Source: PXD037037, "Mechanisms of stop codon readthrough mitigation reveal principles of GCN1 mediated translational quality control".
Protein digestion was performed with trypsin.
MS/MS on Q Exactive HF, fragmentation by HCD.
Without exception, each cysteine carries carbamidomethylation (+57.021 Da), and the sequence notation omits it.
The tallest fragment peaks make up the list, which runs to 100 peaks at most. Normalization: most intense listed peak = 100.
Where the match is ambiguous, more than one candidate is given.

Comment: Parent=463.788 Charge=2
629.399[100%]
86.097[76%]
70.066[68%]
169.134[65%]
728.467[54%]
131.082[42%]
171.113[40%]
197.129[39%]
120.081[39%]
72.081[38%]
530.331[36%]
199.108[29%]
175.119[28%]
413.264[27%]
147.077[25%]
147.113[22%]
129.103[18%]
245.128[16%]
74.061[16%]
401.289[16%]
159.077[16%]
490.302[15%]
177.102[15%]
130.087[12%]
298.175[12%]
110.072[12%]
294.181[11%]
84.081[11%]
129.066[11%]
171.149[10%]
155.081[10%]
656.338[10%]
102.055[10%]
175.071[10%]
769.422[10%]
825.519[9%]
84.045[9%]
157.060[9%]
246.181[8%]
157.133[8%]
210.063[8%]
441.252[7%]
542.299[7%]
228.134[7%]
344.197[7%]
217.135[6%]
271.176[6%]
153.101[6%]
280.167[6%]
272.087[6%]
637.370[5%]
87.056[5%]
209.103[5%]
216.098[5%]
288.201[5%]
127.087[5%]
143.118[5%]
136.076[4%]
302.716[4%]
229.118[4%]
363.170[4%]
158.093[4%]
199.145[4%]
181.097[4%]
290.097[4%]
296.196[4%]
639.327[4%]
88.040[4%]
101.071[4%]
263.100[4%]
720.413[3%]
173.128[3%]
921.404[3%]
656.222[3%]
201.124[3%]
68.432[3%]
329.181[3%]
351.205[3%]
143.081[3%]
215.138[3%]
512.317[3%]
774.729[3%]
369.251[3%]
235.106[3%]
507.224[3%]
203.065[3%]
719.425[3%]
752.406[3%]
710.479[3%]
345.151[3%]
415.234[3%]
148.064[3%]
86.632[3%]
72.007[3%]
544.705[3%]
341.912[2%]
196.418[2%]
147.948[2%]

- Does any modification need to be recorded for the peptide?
  None to report.

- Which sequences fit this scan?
  1. TPVVELIR	0.99

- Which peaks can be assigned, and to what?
  y1 at 175.119, y2 at 288.201, y3 at 401.289, y4 at 530.331, y5 at 629.399, y6 at 728.467, y7 at 825.519, y7(2+) at 413.264, b2 at 199.108, b3 at 298.175, y1-NH3 at 158.093, y2-NH3 at 271.176, y4-H2O at 512.317, b2-H2O at 181.097, b3-H2O at 280.167, a1 at 74.061, a2 at 171.113, internal PV-CO at 169.134, internal VV-CO at 171.149, internal PV at 197.129, internal VV at 199.145, internal VE-CO at 201.124, internal VE at 229.118, internal PVV at 296.196, Imm-P at 70.066, Imm-V at 72.081, Imm-E-H2O at 84.045, Imm-L/I at 86.097, Imm-E at 102.055
Likely co-fragmented peptide: SAINTFFK [z=2] - y1 at 147.113, b2 at 159.077, y2 at 294.181, y3 at 441.252, y4 at 542.299, y5 at 656.338, y6 at 769.422